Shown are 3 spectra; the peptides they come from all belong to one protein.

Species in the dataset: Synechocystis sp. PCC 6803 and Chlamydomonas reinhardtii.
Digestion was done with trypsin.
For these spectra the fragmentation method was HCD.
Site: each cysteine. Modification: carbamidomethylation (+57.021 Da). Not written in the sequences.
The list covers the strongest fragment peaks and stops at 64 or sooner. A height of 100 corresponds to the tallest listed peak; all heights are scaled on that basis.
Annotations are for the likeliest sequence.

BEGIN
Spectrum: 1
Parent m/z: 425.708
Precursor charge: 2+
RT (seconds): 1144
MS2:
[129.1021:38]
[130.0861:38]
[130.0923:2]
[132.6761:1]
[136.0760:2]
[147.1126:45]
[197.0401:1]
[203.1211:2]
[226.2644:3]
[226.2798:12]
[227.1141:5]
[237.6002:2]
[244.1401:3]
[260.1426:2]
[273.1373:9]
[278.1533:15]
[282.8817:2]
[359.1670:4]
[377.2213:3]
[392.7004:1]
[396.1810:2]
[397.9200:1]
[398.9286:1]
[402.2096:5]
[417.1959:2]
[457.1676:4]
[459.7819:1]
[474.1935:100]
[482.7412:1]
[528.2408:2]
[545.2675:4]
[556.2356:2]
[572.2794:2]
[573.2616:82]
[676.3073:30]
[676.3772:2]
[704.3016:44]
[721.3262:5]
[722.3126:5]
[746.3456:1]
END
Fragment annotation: 129.1021: y(1)-H2O, 130.0861: y(1)-NH3, 147.1126: y(1), 227.1141: b(2)-NH3, 237.6002: b(4)++, 244.1401: b(2), 260.1426: y(2)-H2O, 278.1533: y(2), 359.1670: b(3), 377.2213: y(3), 417.1959: prec-NH3++, 457.1676: b(4)-NH3, 474.1935: b(4), 545.2675: a(5), 556.2356: b(5)-NH3, 573.2616: b(5), 676.3073: a(6), 704.3016: b(6), 746.3456: y(6)-NH3
Shortlist:
#1 SRDDVMK, probability 0.99

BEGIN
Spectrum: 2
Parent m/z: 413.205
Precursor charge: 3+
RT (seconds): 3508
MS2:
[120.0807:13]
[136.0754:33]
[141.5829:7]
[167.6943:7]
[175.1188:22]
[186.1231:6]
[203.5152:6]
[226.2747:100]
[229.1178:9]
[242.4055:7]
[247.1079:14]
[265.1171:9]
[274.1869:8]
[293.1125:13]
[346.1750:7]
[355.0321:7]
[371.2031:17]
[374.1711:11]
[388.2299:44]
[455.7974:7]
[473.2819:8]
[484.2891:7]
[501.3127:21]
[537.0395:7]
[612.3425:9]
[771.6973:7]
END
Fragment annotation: 136.0754: Y immonium, 175.1188: y(1), 229.1178: VE internal, 265.1171: a(2), 274.1869: y(2), 293.1125: b(2), 371.2031: y(3)-NH3, 374.1711: b(3)-H2O, 388.2299: y(3), 484.2891: y(4)-NH3, 501.3127: y(4), 612.3425: y(5)-H2O
Shortlist:
#1 EYVESELNVR, probability 0.99

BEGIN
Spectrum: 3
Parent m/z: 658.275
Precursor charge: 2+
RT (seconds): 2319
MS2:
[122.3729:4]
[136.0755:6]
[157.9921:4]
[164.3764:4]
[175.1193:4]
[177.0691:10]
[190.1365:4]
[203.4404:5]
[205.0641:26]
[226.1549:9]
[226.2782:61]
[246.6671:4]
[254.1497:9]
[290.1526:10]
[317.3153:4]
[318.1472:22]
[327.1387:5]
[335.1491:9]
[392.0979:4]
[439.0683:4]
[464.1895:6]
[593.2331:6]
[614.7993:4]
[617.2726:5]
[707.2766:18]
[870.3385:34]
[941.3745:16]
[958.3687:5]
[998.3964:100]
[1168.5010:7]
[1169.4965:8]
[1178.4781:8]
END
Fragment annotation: 136.0755: Y immonium, 175.1193: y(1), 177.0691: a(2), 205.0641: b(2), 254.1497: b(3)-CH4SO, 290.1526: a(3), 318.1472: b(3), 335.1491: y(2), 464.1895: y(3), 593.2331: y(4), 707.2766: y(5), 870.3385: y(6), 941.3745: y(7), 998.3964: y(8), 1168.5010: y(10), 1169.4965: y(10) isotope
Shortlist:
#1 M[+15.9949]GIGAYNEECR, probability 0.99

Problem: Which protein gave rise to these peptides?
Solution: isoleucine--tRNA ligase (CHLRE_16g651750v5, A8J9F3, Chlamydomonas reinhardtii).

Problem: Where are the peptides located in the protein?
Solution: SRDDVMK (107-113), MGIGAYNEECR (114-124), EYVESELNVR (889-898).

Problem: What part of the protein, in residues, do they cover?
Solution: The sequence coverage is 28 of 1177 residues, equal to 2%.